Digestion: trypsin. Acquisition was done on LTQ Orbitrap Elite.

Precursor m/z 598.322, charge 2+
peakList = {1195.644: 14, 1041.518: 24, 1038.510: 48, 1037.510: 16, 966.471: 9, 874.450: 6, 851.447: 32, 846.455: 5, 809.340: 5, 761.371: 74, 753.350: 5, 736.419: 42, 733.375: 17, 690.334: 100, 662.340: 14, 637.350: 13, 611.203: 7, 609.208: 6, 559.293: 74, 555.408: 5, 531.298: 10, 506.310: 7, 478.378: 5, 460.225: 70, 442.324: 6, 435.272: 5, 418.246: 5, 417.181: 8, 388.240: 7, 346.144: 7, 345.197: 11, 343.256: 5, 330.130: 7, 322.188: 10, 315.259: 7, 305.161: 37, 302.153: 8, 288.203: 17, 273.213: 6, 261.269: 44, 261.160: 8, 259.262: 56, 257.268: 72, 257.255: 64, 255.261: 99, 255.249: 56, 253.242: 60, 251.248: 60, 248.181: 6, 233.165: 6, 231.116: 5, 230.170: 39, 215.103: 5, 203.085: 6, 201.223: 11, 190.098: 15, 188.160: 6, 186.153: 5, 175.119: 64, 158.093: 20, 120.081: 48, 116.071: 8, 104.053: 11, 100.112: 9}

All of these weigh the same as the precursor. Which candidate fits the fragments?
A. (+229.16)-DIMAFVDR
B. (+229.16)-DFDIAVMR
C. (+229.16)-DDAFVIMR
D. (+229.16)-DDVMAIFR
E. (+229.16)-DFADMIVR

Answer: D

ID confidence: high
Ions assigned: imm M = 104.053, imm F = 120.081, y1-NH3+ = 158.093, y1+ = 175.119, MA internal = 203.085, DV internal = 215.103, tag ion = 230.170, VM internal = 231.116, IF-CO internal = 233.165, IF internal = 261.160, VMA internal = 302.153, y2-NH3+ = 305.161, y2+ = 322.188, b1+ = 345.197, DVM internal = 346.144, DVMA internal = 417.181, y3-NH3+ = 418.246, y3+ = 435.272, b2+ = 460.225, y4+ = 506.310, a3+ = 531.298, b3+ = 559.293, y5+ = 637.350, a4+ = 662.340, b4+ = 690.334, a5+ = 733.375, y6+ = 736.419, b5+ = 761.371, a6+ = 846.455, y7+ = 851.447, b6+ = 874.450